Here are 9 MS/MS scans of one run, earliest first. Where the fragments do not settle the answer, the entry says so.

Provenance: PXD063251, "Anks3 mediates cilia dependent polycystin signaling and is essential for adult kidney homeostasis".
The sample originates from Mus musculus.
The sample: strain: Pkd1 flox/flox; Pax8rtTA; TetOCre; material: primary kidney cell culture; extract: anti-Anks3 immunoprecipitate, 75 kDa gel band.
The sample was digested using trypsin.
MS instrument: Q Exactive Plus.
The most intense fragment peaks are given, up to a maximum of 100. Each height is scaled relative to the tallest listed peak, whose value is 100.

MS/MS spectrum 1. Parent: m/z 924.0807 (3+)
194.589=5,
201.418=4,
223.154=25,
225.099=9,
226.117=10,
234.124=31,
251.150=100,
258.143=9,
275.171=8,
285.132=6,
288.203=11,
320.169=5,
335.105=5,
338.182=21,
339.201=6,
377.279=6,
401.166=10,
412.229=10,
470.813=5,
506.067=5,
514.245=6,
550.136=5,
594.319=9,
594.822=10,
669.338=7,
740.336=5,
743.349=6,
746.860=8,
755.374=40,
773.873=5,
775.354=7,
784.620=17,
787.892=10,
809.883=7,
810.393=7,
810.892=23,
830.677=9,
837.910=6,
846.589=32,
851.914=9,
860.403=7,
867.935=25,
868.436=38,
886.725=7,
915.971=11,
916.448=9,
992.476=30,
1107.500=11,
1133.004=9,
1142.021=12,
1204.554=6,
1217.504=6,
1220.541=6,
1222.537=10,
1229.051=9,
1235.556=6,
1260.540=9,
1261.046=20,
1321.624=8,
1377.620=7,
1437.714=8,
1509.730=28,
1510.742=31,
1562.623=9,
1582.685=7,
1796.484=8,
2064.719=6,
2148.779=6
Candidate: LHSSPQM(ox)AAQHNMVDDGSGGVEIW(diox)R
ID confidence: speculative
Runners-up: LHSSPQMAAQHNM(ox)VDDGSGGVEIW(diox)R - speculative
Assignments for the leading candidate:
223.154: a2
251.150: b2
320.169: b3-H2O
338.182: b3
992.476: y9
1107.500: y10
1133.004: b22^2
1204.554: b11
1222.537: y11
1260.540: y23^2
1261.046: y23^2 M+1
1321.624: y12

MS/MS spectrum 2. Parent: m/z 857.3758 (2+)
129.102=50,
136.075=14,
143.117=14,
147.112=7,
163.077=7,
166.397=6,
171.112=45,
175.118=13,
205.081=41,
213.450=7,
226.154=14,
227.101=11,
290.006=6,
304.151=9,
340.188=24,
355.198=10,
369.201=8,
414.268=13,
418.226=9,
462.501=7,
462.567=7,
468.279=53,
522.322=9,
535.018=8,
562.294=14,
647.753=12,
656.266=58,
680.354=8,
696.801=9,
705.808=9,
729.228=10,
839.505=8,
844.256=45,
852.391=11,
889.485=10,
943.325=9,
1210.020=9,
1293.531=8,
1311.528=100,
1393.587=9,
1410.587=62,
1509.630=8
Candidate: KPELPDGDNDDDVVAD
ID confidence: good
Runners-up: n/a
Monoisotopic mass: 1712.7377 Da
Bond coverage: 7 of 15
Residues the ladder does not order: K1-P2, P5-D6, G7-D12, A15-D16
Assignments:
143.117: int(VA-CO)
171.112: int(VA)
205.081: y2
226.154: b2
227.101: int(PE)
304.151: y3
340.188: int(PEL)
355.198: b3
468.279: b4
647.753: b12-NH3^2
656.266: b12^2
680.354: b6
696.801: b13-H2O^2
705.808: b13^2
1293.531: b12-H2O
1311.528: b12
1393.587: b13-NH3
1410.587: b13

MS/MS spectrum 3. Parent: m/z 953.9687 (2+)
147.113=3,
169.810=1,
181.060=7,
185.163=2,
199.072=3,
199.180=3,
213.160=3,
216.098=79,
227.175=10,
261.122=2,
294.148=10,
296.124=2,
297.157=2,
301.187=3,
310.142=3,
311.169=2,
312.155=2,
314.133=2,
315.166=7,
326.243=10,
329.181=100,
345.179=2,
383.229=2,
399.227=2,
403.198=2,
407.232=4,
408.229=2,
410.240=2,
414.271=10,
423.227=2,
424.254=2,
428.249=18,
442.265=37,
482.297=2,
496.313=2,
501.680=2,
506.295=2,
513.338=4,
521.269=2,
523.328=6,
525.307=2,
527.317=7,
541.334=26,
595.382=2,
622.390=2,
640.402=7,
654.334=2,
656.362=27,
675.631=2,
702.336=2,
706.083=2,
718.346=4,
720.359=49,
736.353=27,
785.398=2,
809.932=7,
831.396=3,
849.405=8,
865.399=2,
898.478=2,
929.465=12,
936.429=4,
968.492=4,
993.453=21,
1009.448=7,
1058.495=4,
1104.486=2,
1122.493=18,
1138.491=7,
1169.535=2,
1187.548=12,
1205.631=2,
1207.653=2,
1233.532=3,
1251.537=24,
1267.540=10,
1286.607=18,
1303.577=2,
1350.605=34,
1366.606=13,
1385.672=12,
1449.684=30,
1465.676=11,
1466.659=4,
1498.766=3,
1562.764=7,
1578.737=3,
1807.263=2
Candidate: unidentified

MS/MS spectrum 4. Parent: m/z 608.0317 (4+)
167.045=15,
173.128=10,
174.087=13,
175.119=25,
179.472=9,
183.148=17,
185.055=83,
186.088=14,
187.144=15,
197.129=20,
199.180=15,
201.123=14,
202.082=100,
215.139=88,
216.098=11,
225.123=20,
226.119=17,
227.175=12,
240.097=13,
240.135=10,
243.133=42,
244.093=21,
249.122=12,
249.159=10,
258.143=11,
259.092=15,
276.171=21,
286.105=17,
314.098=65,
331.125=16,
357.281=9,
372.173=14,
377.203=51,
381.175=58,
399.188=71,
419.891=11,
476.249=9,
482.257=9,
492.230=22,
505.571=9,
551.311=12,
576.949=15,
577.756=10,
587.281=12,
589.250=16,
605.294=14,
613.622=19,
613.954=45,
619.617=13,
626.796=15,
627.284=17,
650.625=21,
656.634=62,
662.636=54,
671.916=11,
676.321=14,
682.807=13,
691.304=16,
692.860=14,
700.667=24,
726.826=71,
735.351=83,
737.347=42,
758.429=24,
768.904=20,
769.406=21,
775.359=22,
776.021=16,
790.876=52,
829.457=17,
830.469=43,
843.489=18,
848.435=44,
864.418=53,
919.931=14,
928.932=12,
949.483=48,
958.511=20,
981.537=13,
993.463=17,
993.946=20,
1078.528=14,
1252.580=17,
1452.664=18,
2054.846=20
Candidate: SNELEEFKAEC(pam)ETLKDDTEK
ID confidence: good
Runners-up: n/a
Monoisotopic mass: 2428.0952 Da
Bond coverage: 15 of 19
Residues the ladder does not order: S1-N2, K15-D16, T18-K20
Assignments:
174.087: a2
185.055: b2-NH3
187.144: int(TL-CO)
197.129: int(TL-H2O)
202.082: b2
215.139: int(TL)
216.098: int(NE-CO)
225.123: int(EL-H2O)
243.133: int(EL)
244.093: int(NE)
258.143: y2-H2O
259.092: int(EE)
276.171: int(FK)
314.098: b3-NH3
331.125: b3
372.173: int(ELE)
377.203: y3
476.249: int(EFKA)
492.230: y4
589.250: y5-H2O
619.617: y15^3
626.796: y10^2
662.636: y16^3
682.807: y11-NH3^2
691.304: y11^2
726.826: y12^2
735.351: y6
790.876: y13^2
848.435: y7
864.418: y14^2
919.931: y15-H2O^2
928.932: y15^2
949.483: y8
993.463: y16^2
1078.528: y9
1252.580: y10
1452.664: y12

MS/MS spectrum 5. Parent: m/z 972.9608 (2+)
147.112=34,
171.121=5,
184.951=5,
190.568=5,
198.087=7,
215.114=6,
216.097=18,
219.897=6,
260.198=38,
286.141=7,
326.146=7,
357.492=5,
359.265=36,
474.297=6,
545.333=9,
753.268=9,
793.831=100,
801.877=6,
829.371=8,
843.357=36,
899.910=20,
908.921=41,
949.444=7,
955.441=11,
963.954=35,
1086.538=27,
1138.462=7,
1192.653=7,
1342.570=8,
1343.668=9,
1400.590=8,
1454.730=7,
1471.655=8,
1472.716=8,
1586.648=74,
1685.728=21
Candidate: GASQEEEKGAEYVADVLK with a sodium ion in place of a proton (+21.982 Da); the site is not settled
ID confidence: good
Runners-up: n/a
Assignments:
147.112: y1
198.087: b3-H2O
216.097: b3
260.198: y2
286.141: int(VAD)
326.146: b4-H2O
359.265: y3
474.297: y4
545.333: y5
753.268: b7
793.831: b15^2
843.357: b16^2
899.910: b17^2
908.921: y16^2
963.954: parent-H2O^2
1138.462: b11
1192.653: y11
1343.668: y12
1400.590: b13
1454.730: y13-H2O
1471.655: b14
1472.716: y13
1586.648: b15
1685.728: b16

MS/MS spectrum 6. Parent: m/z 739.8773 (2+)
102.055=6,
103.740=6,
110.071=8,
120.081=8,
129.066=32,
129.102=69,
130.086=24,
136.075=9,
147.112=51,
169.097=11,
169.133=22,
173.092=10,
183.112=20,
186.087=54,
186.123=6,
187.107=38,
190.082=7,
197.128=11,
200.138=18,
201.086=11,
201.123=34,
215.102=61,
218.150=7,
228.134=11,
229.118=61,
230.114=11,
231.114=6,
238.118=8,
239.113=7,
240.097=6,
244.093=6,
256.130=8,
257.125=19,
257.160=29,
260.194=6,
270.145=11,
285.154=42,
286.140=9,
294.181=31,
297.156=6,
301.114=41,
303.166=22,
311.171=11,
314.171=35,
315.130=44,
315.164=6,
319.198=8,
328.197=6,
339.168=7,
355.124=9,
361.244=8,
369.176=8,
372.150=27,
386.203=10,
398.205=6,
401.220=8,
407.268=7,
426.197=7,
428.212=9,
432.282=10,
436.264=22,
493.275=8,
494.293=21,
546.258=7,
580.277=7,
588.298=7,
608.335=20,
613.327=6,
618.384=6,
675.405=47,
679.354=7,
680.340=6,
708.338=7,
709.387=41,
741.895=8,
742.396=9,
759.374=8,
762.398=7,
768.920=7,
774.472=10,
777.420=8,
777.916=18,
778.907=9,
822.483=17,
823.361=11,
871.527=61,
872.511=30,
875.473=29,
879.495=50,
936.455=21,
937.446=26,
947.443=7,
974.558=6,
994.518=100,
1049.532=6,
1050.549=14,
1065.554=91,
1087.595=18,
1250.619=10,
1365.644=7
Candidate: IDGQAN(deam)GLTNSLFK
ID confidence: firm
Runners-up: n/a
Monoisotopic mass: 1477.7413 Da
Bond coverage: 13 of 13
Residues the ladder does not order: none
Assignments:
120.081: F immonium
129.102: y1-H2O
130.086: y1-NH3
147.112: y1
201.123: a2
229.118: b2
244.093: int(AN(deam)G)
257.125: int(GQA)
286.140: b3
294.181: y2
297.156: int(NSL-H2O)
301.114: int(DGQ)
315.130: int(QAN(deam))
315.164: int(NSL)
372.150: int(DGQA)
386.203: int(GLTN)
407.268: y3
494.293: y4
588.298: y11-H2O^2
608.335: y5
709.387: y6
822.483: y7
879.495: y8
994.518: y9
1065.554: y10
1250.619: y12
1365.644: y13

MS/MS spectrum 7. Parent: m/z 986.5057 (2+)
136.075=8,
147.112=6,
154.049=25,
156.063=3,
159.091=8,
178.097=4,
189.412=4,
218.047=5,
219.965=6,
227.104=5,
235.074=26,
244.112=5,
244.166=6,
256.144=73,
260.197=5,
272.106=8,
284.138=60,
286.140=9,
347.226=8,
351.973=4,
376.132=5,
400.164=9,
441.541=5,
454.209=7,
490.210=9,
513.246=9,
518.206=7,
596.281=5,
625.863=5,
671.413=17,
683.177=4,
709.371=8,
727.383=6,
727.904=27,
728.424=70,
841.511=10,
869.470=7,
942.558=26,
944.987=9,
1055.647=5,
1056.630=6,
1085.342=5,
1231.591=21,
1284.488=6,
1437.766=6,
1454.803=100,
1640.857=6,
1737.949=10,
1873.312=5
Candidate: SM(ox)PWPC(pam)QLTIGPNLSIK
ID confidence: fair
Runners-up: n/a
Assignments:
147.112: y1
159.091: W immonium
235.074: b2
244.112: int(PC(pam)-CO)
256.144: int(PW-CO)
260.197: y2
272.106: int(PC(pam))
284.138: int(PW)
347.226: y3
400.164: int(PC(pam)Q)
454.209: b4-CH4SO
490.210: a4
513.246: int(PC(pam)QL)
518.206: b4
671.413: y6
727.383: int(PC(pam)QLTI)
727.904: y13^2
728.424: y7
841.511: y8
869.470: y15^2
942.558: y9
1055.647: y10
1437.766: y13-NH3
1454.803: y13
1640.857: y14
1737.949: y15

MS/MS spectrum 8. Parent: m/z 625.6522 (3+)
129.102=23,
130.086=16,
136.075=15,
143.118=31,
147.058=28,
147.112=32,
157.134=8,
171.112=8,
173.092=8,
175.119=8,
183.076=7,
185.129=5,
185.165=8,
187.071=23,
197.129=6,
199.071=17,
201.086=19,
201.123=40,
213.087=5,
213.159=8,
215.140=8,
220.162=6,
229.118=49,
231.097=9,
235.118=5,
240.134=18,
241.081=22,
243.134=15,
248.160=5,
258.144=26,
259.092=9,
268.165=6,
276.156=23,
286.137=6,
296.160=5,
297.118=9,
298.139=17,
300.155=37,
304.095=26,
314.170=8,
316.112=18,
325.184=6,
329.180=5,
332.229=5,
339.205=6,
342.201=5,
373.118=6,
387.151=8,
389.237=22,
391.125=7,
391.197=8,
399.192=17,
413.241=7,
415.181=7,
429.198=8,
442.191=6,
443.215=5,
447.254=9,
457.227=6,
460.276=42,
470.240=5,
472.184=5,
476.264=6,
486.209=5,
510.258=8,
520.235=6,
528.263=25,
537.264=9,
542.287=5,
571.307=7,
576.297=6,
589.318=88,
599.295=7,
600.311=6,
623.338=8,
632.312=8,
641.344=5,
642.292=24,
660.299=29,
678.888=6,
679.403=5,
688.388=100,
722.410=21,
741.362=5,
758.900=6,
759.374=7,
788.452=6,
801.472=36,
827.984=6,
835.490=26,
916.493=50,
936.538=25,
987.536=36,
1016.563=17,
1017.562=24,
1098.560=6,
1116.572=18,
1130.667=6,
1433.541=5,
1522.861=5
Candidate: GLC(pam)ESVVEADLVEALEK
ID confidence: tentative
Runners-up: n/a
Assignments:
129.102: y1-H2O
130.086: y1-NH3
143.118: a2
147.112: y1
157.134: int(AL-CO)
171.112: b2
173.092: int(EA-CO)
183.076: int(EA-H2O)
185.129: int(AL)
185.165: int(LV-CO)
187.071: int(AD)
201.086: int(EA)
201.123: int(VE-CO)
213.159: int(LV)
215.140: int(LE-CO)
229.118: int(VE)
243.134: int(LE)
258.144: y2-H2O
276.156: y2
296.160: int(EAL-H2O)
300.155: int(VEA)
304.095: int(C(pam)E)
314.170: int(EAL)
316.112: int(EAD)
342.201: int(LVE)
373.118: int(C(pam)ES-H2O)
389.237: y3
391.125: int(C(pam)ES)
413.241: int(LVEA)
415.181: int(VEAD)
429.198: int(EADL)
443.215: int(EALE)
457.227: int(DLVE)
460.276: y4
571.307: y5-H2O
589.318: y5
642.292: b6-H2O
660.299: b6
688.388: y6
741.362: b7-H2O
759.374: b7
801.472: y7
916.493: y8
987.536: y9
1098.560: y10-H2O
1116.572: y10

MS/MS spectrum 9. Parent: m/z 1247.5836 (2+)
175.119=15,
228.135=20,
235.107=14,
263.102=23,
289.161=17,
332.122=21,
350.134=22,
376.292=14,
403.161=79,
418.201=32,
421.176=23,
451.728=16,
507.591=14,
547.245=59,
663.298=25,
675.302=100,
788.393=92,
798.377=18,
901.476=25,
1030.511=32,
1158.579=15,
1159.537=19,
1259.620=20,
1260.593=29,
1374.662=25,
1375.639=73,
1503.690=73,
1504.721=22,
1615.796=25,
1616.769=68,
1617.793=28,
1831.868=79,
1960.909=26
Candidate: DFSALESQLQ(deam)DTQELLQEENR
ID confidence: good
Runners-up: DFSALESQLQDTQ(deam)ELLQEENR - speculative
Monoisotopic mass: 2493.1507 Da
Bond coverage: 18 of 20
Residues the ladder does not order: D1-F2, S7-Q8
Assignments for the leading candidate:
175.119: y1
235.107: a2
263.102: b2
289.161: y2
332.122: b3-H2O
350.134: b3
403.161: b4-H2O
418.201: y3
421.176: b4
547.245: y4
663.298: b6
675.302: y5
788.393: y6
901.476: y7
1030.511: y8
1158.579: y9
1259.620: y10
1374.662: y11
1503.690: y12
1616.769: y13
1831.868: y15
1960.909: y16